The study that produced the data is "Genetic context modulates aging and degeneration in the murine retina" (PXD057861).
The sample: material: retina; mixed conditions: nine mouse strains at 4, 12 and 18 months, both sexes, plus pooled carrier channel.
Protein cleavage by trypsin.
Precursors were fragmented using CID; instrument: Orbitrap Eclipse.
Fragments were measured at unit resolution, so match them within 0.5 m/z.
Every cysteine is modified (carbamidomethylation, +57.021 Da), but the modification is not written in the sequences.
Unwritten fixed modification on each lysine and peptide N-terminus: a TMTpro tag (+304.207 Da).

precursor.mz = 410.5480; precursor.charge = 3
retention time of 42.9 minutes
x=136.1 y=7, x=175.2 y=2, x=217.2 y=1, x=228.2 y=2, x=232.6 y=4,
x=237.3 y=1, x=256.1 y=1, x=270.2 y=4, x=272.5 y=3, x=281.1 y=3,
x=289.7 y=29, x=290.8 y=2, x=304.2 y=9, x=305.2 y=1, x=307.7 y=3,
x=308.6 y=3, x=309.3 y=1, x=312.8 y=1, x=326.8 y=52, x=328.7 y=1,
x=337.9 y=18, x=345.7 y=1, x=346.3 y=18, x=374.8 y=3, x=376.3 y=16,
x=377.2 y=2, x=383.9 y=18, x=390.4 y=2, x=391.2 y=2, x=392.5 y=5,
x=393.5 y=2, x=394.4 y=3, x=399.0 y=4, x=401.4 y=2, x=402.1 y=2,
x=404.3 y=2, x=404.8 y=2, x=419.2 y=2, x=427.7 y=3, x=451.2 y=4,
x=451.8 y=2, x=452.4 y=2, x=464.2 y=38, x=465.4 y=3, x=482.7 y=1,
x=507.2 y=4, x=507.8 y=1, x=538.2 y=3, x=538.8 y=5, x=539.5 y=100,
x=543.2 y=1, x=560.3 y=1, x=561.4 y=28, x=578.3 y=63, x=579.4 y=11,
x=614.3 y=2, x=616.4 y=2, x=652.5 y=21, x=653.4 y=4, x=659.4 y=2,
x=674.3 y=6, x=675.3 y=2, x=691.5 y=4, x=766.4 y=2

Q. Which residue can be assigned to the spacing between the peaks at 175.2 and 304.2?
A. A residue mass of 129.0, that of glutamate (E), matches the observed gap of 129.0.

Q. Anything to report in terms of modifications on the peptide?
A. No modifications to list.

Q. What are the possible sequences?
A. AYLNCER (firm, 99%)

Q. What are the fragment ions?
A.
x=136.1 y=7 imm. Y, x=175.2 y=2 y_1+, x=217.2 y=1 ?, x=228.2 y=2 ?, x=232.6 y=4 ?,
x=237.3 y=1 ?, x=256.1 y=1 ?, x=270.2 y=4 ?, x=272.5 y=3 ?, x=281.1 y=3 ?,
x=289.7 y=29 y_4++, x=290.8 y=2 ?, x=304.2 y=9 y_2+, x=305.2 y=1 ?, x=307.7 y=3 ?,
x=308.6 y=3 ?, x=309.3 y=1 ?, x=312.8 y=1 ?, x=326.8 y=52 b_3++, x=328.7 y=1 ?,
x=337.9 y=18 ?, x=345.7 y=1 ?, x=346.3 y=18 y_5++, x=374.8 y=3 b_4-H2O++, x=376.3 y=16 b_1+,
x=377.2 y=2 b_1+ iso1, x=383.9 y=18 b_4++, x=390.4 y=2 ?, x=391.2 y=2 ?, x=392.5 y=5 ?,
x=393.5 y=2 ?, x=394.4 y=3 ?, x=399.0 y=4 ?, x=401.4 y=2 ?, x=402.1 y=2 ?,
x=404.3 y=2 ?, x=404.8 y=2 ?, x=419.2 y=2 ?, x=427.7 y=3 y_6++, x=451.2 y=4 ?,
x=451.8 y=2 ?, x=452.4 y=2 ?, x=464.2 y=38 y_3+, x=465.4 y=3 ?, x=482.7 y=1 ?,
x=507.2 y=4 ?, x=507.8 y=1 ?, x=538.2 y=3 ?, x=538.8 y=5 ?, x=539.5 y=100 b_2+,
x=543.2 y=1 ?, x=560.3 y=1 ?, x=561.4 y=28 ?, x=578.3 y=63 y_4+, x=579.4 y=11 y_4+ iso1,
x=614.3 y=2 ?, x=616.4 y=2 ?, x=652.5 y=21 b_3+, x=653.4 y=4 b_3+ iso1, x=659.4 y=2 ?,
x=674.3 y=6 ?, x=675.3 y=2 ?, x=691.5 y=4 y_5+, x=766.4 y=2 b_4+

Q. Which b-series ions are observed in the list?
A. b1, b2, b3 and b4.

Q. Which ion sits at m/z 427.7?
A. It is y_6++ at m/z 427.7: the last 6 residues (YLNCER), charge 2+.